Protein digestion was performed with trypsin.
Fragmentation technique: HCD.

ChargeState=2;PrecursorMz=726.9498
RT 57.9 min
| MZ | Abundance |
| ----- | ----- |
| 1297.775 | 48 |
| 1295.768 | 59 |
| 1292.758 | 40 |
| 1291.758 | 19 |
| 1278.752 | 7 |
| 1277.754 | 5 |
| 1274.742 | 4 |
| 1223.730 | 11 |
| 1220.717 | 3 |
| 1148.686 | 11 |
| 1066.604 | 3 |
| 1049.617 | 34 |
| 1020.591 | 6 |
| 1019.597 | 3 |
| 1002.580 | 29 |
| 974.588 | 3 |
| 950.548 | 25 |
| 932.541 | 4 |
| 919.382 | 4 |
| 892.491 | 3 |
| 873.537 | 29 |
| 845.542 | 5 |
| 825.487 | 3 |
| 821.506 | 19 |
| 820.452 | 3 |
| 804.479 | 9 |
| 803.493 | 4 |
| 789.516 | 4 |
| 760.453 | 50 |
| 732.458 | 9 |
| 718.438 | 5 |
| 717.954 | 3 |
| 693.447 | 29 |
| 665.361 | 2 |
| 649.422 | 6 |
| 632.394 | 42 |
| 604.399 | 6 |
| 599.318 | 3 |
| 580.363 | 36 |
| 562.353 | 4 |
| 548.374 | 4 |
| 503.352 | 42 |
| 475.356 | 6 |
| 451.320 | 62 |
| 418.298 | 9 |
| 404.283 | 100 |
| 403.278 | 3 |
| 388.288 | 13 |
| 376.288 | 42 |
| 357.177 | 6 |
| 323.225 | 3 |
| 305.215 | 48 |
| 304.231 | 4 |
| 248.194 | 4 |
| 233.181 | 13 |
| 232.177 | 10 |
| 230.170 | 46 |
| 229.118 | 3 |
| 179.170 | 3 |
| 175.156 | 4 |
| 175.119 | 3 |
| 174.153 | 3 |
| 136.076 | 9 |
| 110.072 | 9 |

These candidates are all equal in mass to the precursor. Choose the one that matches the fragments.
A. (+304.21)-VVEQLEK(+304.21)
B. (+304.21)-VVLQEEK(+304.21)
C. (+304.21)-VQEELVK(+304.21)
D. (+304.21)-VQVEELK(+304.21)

The answer is A.

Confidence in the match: 99%
Explained peaks:
229.12  int VE
305.22  tag ion
357.18  int VEQ
376.29  a1
404.28  b1
451.32  y1
475.36  a2
503.35  b2
562.35  y2-H2O
580.36  y2
604.40  a3
632.39  b3
693.45  y3
718.44  parent-NH3²⁺
732.46  a4
760.45  b4
803.49  y4-H2O
804.48  y4-NH3
821.51  y4
845.54  a5
873.54  b5
932.54  y5-H2O
950.55  y5
974.59  a6
1002.58  b6
1049.62  y6